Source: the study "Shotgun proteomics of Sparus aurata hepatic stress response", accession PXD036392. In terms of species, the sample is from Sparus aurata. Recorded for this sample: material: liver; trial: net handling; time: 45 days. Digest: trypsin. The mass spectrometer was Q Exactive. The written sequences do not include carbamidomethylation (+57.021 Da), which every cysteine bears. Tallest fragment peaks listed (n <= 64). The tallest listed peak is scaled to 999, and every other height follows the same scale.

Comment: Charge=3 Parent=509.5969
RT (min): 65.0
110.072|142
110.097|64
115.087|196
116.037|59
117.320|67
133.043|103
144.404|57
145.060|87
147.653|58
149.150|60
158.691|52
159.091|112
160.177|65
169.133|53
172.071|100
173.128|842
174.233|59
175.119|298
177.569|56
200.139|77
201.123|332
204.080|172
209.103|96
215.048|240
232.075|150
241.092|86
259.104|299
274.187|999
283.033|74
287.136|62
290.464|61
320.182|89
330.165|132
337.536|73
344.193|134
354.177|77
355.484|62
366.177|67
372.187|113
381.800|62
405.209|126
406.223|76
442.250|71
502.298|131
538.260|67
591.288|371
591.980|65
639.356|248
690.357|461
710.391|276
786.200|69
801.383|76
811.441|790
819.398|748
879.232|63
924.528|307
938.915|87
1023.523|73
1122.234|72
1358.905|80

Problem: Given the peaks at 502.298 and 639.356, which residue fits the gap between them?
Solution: Subtraction gives 137.058, which matches the residue mass of histidine (H) (137.059).

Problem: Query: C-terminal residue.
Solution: Arginine (R).

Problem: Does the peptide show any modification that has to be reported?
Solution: No modification to report.

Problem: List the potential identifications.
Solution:
- ACSGNLITAHLDVR: 99%

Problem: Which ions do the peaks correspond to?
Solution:
175.119 → y1
274.187 → y2
502.298 → y4
639.356 → y5
320.182 → y5++
710.391 → y6
811.441 → y7
406.223 → y7++
924.528 → y8
232.075 → b2
372.187 → y3-NH3
204.080 → a2
241.092 → internal SGN-H2O
259.104 → internal SGN
366.177 → internal HLD
110.072 → imm(H)
133.043 → imm(C(cam))